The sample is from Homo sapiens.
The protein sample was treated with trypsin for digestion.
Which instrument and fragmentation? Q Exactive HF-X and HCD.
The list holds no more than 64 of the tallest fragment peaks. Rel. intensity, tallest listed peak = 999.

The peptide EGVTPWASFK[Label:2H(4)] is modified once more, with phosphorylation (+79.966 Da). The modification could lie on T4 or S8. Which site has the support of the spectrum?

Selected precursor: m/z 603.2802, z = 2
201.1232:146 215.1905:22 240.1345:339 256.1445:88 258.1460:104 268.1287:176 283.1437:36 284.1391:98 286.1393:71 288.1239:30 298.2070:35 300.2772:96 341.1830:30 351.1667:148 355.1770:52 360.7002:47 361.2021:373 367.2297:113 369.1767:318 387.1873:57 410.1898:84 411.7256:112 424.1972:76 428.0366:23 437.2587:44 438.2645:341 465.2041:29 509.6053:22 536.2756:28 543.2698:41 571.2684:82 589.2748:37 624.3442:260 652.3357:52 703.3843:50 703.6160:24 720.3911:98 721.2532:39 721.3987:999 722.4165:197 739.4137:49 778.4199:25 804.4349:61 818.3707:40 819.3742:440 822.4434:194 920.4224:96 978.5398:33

The residue carrying it is S8: EGVTPWAS[Phospho]FK[Label:2H(4)]. The fragment evidence, b4 at 387.1873, y6++ at 410.1898 and y6 at 819.3742, agrees with S8 but not with T4.

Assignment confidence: 0.99
Peak labels: int. VT at 201.12, int. PW-CO at 256.14, a3 at 258.15, b3-H2O at 268.13, int. PW at 284.14, b3 at 286.14, y2 at 298.21, int. PWA at 355.18, y6-H3PO4++ at 361.20, y3-H3PO4 at 367.23, b4-H2O at 369.18, b4 at 387.19, y6++ at 410.19, y7-H3PO4++ at 411.73, y4-H3PO4 at 438.26, y3 at 465.20, y5-H3PO4 at 624.34, y6-H3PO4 at 721.40, y6 at 819.37, y7-H3PO4 at 822.44, y7 at 920.42, y9-H3PO4 at 978.54